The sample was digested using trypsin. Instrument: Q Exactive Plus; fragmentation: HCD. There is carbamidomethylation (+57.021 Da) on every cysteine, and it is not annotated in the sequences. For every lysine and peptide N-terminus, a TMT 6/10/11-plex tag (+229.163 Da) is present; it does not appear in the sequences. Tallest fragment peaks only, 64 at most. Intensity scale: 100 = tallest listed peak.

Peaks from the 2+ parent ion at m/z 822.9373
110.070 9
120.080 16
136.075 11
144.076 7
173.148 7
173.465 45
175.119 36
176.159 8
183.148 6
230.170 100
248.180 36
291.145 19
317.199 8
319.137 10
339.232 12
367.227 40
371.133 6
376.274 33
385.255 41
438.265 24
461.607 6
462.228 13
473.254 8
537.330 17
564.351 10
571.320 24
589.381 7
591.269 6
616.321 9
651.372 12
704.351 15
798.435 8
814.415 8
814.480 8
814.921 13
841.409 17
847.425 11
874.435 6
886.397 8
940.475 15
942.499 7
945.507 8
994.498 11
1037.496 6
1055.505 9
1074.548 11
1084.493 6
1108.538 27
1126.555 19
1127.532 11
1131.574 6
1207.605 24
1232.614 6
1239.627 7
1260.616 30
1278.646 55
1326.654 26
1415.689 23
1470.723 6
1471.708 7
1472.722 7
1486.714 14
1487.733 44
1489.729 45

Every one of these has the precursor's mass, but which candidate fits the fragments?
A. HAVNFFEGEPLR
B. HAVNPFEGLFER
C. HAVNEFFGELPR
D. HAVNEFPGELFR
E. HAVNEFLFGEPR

A, namely HAVNFFEGEPLR. Matches (b and y ions) = 18 for A, 9 for B, 14 for C, 9 for D and 9 for E.

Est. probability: 0.99
Matched peaks: 230.170 tag ion, 1278.646 y11, 385.255 y3, 367.227 b1, 175.119 y1, 1260.616 b9, 1108.538 y9, 438.265 b2, 571.320 y5, 1207.605 y10, 537.330 b3, 120.080 F immonium, 814.921 precursor-NH3^2 iso1, 339.232 a1, 651.372 b4, 847.425 y7, 1074.548 b7, 994.498 y8, 110.070 H immonium, 945.507 b6, 798.435 b5, 814.415 precursor-NH3^2, 473.254 b6^2, 1232.614 a9, 1131.574 b8